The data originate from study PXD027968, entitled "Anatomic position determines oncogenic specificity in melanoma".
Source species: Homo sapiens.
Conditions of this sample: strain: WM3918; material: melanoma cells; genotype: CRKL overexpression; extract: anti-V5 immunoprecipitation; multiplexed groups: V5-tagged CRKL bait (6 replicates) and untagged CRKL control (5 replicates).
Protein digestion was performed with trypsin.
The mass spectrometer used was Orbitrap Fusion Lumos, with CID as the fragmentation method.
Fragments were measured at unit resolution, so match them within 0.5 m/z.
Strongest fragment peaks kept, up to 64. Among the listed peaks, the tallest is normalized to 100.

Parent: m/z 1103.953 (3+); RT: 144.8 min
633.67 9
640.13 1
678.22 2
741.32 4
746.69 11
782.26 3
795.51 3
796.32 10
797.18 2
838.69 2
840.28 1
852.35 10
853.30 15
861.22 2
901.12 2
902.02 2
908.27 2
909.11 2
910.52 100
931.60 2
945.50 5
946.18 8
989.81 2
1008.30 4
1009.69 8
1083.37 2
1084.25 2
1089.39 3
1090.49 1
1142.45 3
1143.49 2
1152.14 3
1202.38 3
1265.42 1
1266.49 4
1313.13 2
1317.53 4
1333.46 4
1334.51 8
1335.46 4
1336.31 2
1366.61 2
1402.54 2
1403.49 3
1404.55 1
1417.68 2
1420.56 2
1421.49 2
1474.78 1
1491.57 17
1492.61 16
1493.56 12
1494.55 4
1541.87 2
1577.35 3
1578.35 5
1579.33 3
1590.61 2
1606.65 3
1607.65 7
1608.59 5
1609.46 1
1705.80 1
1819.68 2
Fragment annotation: 741.32 y4, 1008.30 y7 +PAV, 1333.46 y10 +E[Dehydrated]LT, 1606.65 y13 +DAS, 678.22 b4, 633.67 b7++ +TEK[TMT6plex], 1590.61 b10 +PEV, 796.32 b10++, 852.35 b11++ +I, 945.50 b13++ +DA, 1403.49 y11-NH3, 1142.45 b17-H2O++, 1334.51 a8, 746.69 y12++ or b9++, 1491.57 y12 or b9, 1404.55 y11-NH3 iso1
Matches: {"[TMT6plex]-TFTVTEK[TMT6plex]PEVIDASE[Dehydrated]LTPAVTTYK[TMT6plex]": "40%", "[TMT6plex]-TFTVTEK[TMT6plex]PEVIDASELT[Dehydrated]PAVTTYK[TMT6plex]": "25%", "[TMT6plex]-TFTVTEK[TMT6plex]PEVID[Dehydrated]ASELTPAVTTYK[TMT6plex]": "10%", "[TMT6plex]-TFTVTEK[TMT6plex]PEVIDAS[Dehydrated]ELTPAVTTYK[TMT6plex]": "10%"}
The doubt is over which residue is modified.
Protein: Immunoglobulin G-binding protein G (spg, P06654)
Position in protein: 277-300
Species: Streptococcus sp.
Observed mass: 3308.837 Da